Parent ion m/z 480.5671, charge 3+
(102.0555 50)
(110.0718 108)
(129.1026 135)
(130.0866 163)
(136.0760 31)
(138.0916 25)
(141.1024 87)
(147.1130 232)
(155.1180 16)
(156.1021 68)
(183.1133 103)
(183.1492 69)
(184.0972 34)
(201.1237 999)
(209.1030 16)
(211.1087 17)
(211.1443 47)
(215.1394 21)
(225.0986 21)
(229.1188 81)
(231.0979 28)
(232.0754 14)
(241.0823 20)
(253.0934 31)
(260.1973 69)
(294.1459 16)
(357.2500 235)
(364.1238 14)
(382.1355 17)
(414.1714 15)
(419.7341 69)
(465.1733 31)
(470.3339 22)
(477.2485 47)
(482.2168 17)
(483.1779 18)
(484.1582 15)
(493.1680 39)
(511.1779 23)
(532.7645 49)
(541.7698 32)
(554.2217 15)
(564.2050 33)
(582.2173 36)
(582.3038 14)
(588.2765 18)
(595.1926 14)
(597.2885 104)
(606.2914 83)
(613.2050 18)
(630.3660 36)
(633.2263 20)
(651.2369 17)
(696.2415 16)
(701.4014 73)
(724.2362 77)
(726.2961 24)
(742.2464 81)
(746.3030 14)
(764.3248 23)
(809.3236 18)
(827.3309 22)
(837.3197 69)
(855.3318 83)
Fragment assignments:
y1	147.1130
y2	260.1973
y3	357.2500
y4	470.3339
y5	630.3660
y6	701.4014
y7 2+	419.7341
y8 2+	477.2485
y9 2+	541.7698
y10 2+	606.2914
b2	229.1188
y1-H2O	129.1026
y1-NH3	130.0866
y9-H2O 2+	532.7645
y10-H2O 2+	597.2885
b2-H2O	211.1087
a2	201.1237
IP-CO internal	183.1492
HA internal	209.1030
IP internal	211.1443
DH-CO internal	225.0986
AC[Carbamidomethyl] internal	232.0754
DH internal	253.0934
EDH-H2O internal	364.1238
EDH internal	382.1355
HAC[Carbamidomethyl]I internal	482.2168
DHAC[Carbamidomethyl] internal	484.1582
EEDH internal	511.1779
imm E	102.0555
imm H	110.0718
Proposed sequence: DLEEDHAC[Carbamidomethyl]IPLK
Confidence in the match: toss-up
Next best: DLEEDHAC[Carbamidomethyl]IPIK (long shot)
These differ only by I and L, which have the same mass.

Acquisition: The protein sample was treated with trypsin for digestion. Dissociation method: HCD.